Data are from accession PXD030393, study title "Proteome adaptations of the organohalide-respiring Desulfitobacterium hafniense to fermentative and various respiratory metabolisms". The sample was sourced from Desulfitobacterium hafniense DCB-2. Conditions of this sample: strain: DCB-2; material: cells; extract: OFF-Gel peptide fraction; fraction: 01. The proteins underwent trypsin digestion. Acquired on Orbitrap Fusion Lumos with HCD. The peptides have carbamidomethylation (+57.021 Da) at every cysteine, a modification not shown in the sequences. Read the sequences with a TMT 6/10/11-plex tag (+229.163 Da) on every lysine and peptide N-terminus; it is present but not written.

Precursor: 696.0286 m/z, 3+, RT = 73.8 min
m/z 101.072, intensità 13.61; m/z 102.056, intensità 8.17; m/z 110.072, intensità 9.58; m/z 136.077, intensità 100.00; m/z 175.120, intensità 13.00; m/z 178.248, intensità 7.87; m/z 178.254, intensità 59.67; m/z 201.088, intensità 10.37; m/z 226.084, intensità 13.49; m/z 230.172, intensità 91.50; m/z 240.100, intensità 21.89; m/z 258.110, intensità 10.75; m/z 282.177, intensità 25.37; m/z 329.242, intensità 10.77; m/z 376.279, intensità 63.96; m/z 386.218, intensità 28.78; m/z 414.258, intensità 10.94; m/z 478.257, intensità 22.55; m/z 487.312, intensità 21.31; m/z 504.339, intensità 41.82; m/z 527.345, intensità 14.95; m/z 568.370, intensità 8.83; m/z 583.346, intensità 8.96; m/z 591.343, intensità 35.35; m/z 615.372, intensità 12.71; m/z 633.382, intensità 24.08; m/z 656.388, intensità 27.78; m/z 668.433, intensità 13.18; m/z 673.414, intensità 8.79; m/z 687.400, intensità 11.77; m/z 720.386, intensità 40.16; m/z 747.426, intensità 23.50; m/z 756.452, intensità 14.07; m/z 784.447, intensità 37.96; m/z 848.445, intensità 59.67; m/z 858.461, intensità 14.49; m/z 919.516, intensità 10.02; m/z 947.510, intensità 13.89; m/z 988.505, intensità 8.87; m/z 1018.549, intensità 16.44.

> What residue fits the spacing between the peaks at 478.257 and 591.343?
Measured gap 113.086 versus residue mass 113.084: a match to leucine or isoleucine (L/I).

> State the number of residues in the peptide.
Residues: 13.

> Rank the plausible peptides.
M(+15.99)TIEQYAEQNEQK, probability 99%

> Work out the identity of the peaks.
Q immonium	101.07
E immonium	102.06
Y immonium	136.08
internal AE	201.09
intact tag	230.17
internal EQ-H2O	240.10
internal EQ	258.11
y(1)	376.28
b(2)-CH4SO	414.26
b(2)	478.26
y(2)-NH3	487.31
y(2)	504.34
b(3)-CH4SO	527.35
b(3)	591.34
y(3)-H2O	615.37
y(3)	633.38
b(4)-CH4SO	656.39
b(4)	720.39
y(4)	747.43
b(5)-CH4SO	784.45
b(5)	848.45
y(5)-NH3	858.46
b(6)-CH4SO	947.51
b(7)-CH4SO	1018.55

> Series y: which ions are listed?
y1, y2, y3 and y4.

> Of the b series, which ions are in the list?
b2, b3, b4 and b5.

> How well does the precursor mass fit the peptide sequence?
The expected m/z is 696.0224, making the error +8.9 ppm.

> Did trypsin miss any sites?
None were missed.